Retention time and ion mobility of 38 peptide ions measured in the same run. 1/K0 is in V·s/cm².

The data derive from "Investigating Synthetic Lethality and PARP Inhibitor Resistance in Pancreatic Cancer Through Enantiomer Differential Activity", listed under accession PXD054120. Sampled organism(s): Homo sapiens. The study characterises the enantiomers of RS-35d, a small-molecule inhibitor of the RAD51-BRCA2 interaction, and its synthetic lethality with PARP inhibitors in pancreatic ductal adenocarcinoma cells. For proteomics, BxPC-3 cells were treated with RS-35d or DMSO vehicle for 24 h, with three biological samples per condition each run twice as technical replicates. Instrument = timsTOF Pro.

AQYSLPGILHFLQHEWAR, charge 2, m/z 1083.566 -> 1/K0 1.326, RT 53.5 min
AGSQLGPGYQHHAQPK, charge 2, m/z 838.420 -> 1/K0 1.066, RT 12.5 min
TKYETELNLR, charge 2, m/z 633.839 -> 1/K0 0.932, RT 22.6 min
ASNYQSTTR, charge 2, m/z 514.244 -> 1/K0 0.839, RT 10.4 min
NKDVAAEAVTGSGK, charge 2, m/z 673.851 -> 1/K0 0.940, RT 14.5 min
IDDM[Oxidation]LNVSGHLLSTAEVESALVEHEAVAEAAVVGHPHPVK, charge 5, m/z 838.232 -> 1/K0 1.077, RT 51.6 min
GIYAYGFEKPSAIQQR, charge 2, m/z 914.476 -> 1/K0 1.163, RT 30.3 min
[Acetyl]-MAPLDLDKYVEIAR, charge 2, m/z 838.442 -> 1/K0 1.148, RT 52.2 min
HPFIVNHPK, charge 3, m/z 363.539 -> 1/K0 0.694, RT 13.2 min
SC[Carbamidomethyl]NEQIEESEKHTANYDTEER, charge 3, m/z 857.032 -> 1/K0 0.944, RT 18.3 min
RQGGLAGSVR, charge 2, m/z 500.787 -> 1/K0 0.846, RT 11.4 min
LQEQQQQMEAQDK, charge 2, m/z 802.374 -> 1/K0 1.027, RT 15.5 min
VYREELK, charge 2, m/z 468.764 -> 1/K0 0.811, RT 13.0 min
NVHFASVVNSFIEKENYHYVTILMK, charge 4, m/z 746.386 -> 1/K0 0.998, RT 47.0 min
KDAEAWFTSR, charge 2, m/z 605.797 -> 1/K0 0.909, RT 25.7 min
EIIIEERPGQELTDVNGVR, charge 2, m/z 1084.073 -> 1/K0 1.228, RT 34.4 min
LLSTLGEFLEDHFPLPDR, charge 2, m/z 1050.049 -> 1/K0 1.297, RT 56.2 min
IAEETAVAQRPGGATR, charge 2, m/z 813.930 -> 1/K0 1.088, RT 17.2 min
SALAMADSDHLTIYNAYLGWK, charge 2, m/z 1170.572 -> 1/K0 1.318, RT 46.6 min
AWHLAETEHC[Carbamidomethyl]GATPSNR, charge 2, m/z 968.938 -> 1/K0 1.105, RT 19.1 min
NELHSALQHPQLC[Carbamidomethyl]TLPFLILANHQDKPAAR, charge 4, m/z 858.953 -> 1/K0 1.105, RT 41.3 min
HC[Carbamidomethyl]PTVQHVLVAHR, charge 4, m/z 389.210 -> 1/K0 0.699, RT 14.7 min
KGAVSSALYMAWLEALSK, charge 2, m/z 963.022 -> 1/K0 1.169, RT 51.9 min
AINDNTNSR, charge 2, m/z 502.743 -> 1/K0 0.801, RT 10.2 min
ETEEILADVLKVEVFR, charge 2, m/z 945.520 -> 1/K0 1.216, RT 52.9 min
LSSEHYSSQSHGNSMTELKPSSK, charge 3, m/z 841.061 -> 1/K0 0.971, RT 16.5 min
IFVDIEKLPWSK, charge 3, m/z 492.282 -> 1/K0 0.824, RT 44.5 min
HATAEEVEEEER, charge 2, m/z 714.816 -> 1/K0 0.970, RT 14.6 min
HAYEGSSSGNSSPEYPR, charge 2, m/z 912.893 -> 1/K0 1.063, RT 15.4 min
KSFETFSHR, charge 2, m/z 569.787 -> 1/K0 0.880, RT 13.4 min
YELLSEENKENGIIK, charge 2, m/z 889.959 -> 1/K0 1.102, RT 30.2 min
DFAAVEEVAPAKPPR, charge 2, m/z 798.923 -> 1/K0 1.095, RT 30.6 min
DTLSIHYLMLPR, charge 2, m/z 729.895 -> 1/K0 1.048, RT 42.0 min
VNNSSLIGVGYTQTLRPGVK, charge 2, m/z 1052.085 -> 1/K0 1.359, RT 33.2 min
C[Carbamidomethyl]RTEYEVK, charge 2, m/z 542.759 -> 1/K0 0.876, RT 12.0 min
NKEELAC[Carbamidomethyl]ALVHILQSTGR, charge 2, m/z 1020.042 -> 1/K0 1.298, RT 44.3 min
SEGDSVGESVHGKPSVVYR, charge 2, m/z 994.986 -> 1/K0 1.150, RT 19.8 min
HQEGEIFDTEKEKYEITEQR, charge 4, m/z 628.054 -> 1/K0 0.868, RT 25.9 min